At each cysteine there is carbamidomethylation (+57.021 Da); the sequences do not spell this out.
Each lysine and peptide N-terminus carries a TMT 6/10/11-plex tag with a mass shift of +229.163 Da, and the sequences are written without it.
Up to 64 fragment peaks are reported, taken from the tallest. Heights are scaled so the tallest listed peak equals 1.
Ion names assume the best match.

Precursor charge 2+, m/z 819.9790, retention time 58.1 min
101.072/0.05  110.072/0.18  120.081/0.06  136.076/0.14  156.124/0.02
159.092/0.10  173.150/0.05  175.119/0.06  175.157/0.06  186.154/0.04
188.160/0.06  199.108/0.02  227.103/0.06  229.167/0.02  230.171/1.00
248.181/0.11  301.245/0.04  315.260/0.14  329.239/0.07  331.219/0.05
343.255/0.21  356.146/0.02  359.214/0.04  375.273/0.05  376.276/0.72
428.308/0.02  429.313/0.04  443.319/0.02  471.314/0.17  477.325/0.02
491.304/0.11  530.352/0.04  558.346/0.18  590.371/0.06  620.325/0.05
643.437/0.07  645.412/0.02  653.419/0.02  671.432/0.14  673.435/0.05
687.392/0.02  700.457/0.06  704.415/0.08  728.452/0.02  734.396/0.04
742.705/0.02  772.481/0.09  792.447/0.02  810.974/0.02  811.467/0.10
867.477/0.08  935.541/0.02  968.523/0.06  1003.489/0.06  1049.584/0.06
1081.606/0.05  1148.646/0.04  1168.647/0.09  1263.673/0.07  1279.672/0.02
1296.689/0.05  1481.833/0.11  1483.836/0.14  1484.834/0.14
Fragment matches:
376.28  y1
491.30  y2
590.37  y3
704.42  y4
867.48  y5
968.52  y6
1081.61  y7
1168.65  y8
1296.69  y9
343.26  b1
471.31  b2
558.35  b3
671.43  b4
772.48  b5
935.54  b6
1049.58  b7
1148.65  b8
1263.67  b9
687.39  y4-NH3
1279.67  y9-NH3
653.42  b4-H2O
315.26  a1
443.32  a2
530.35  a3
643.44  a4
810.97  parent-H2O^2
811.47  parent-NH3^2
101.07  imm Q
136.08  imm Y
230.17  cleaved tag
Peptide: LQSLTYNVDK
Assignment confidence: 99%
Mods: only the fixed ones; Monoisotopic mass: 1637.9394 Da; Error: +2.5 ppm; Organism: Oreochromis niloticus; Residues the ladder does not order: none

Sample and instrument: Species sampled: Oreochromis niloticus niloticus. Experimental condition: fraction: 5. The protease used was trypsin. The measurements used Q Exactive as the mass spectrometer and HCD for fragmentation.